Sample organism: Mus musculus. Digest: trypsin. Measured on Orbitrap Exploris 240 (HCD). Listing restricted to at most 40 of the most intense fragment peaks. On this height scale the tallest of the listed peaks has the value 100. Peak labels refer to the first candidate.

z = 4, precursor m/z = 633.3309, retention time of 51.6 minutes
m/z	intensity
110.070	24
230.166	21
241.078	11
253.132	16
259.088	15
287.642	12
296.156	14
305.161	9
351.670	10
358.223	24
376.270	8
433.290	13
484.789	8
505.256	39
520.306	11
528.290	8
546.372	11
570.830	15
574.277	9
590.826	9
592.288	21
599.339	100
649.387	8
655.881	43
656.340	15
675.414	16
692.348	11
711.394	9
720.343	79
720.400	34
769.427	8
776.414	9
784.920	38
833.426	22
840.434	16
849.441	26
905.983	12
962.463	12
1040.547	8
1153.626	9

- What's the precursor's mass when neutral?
  Subtract 1.00728 from the m/z and multiply the result by 4: 2529.294 Da.

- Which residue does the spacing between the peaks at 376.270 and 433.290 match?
  Measured gap 57.020 versus residue mass 57.021: a match to glycine (G).

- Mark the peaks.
  376.270 = y(1), 433.290 = y(2), 546.372 = y(3), 675.414 = y(4), 484.789 = y(6)++, 520.306 = y(7)++, 570.830 = y(8)++, 599.339 = y(9)++, 655.881 = y(10)++, 720.400 = y(11)++, 784.920 = y(12)++, 849.441 = y(13)++, 905.983 = y(14)++, 358.223 = b(1), 505.256 = b(2), 592.288 = b(3), 720.343 = b(4), 833.426 = b(5), 962.463 = b(6), 590.826 = y(9)-NH3++, 711.394 = y(11)-H2O++, 776.414 = y(12)-NH3++, 840.434 = y(13)-H2O++, 528.290 = b(3)-CH4SO, 574.277 = b(3)-H2O, 769.427 = b(5)-CH4SO, 692.348 = a(4), 241.078 = internal-EE-H2O, 259.088 = internal-EE, 110.070 = Imm-H, 230.166 = intact tag

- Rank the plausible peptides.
  (tmt)-QM(ox)SQLEEELGTAHRELGK(tmt)
Match confidence: 99%
Alternatives: -

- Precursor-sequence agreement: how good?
  The m/z calculates to 633.3388, so the error is -12.5 ppm.

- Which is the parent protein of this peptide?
  Liprin-alpha-3 (Ppfia3, P60469), residues 262 to 279.

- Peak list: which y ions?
  y1, y2, y3, y4, y6, y7, y8, y9, y10, y11, y12, y13 and y14.